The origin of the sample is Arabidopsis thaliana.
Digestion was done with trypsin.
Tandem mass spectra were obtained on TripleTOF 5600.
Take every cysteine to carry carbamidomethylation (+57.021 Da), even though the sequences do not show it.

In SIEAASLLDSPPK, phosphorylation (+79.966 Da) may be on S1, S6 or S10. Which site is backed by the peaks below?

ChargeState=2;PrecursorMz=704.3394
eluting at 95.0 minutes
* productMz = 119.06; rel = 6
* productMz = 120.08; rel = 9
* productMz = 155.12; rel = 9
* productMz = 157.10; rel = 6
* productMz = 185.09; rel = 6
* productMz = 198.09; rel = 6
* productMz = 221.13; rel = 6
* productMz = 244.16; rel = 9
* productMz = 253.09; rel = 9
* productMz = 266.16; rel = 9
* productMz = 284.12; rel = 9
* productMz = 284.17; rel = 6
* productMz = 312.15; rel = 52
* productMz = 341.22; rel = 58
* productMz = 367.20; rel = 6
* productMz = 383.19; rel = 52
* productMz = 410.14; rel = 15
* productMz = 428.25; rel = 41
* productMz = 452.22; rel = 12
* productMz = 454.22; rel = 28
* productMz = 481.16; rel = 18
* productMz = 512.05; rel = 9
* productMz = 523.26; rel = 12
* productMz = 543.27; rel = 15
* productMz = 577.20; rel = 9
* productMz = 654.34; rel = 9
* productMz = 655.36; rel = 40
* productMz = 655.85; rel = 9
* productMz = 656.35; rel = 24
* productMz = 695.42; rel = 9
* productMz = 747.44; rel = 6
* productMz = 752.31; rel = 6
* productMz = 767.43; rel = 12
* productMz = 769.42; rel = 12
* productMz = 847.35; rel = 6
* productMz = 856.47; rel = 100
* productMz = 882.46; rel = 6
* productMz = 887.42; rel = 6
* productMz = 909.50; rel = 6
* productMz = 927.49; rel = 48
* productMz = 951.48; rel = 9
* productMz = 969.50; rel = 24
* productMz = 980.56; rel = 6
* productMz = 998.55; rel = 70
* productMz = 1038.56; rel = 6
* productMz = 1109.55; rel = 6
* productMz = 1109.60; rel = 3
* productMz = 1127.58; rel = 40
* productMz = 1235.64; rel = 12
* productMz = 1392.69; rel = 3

It is S1, and not S6, that fits y8 at 856.47, y9 at 927.49 and y10 at 998.55. The ions y8 at 856.47, y9 at 927.49 and y10 at 998.55 fit S1 and not S10. It is on S1, making the peptide S[+79.9663]IEAASLLDSPPK.

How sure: 99%
What each peak is:
244.16: y2 +PK
341.22: y3 +P
428.25: y4 +S
543.27: y5 +D
656.35: y6 +L
856.47: y8 +SL
927.49: y9 +A
998.55: y10 +A
1127.58: y11 +E
410.14: b3 +S[+79.9663]IE
481.16: b4 +A
752.31: b7 +ASL
909.50: y9-H2O
1109.60: y11-H2O
312.15: b3-H3PO4
383.19: b4-H3PO4
454.22: b5-H3PO4
654.34: b7-H3PO4
767.43: b8-H3PO4
882.46: b9-H3PO4
969.50: b10-H3PO4
253.09: a2
655.36: precursor-H3PO4^2
185.09: internal SP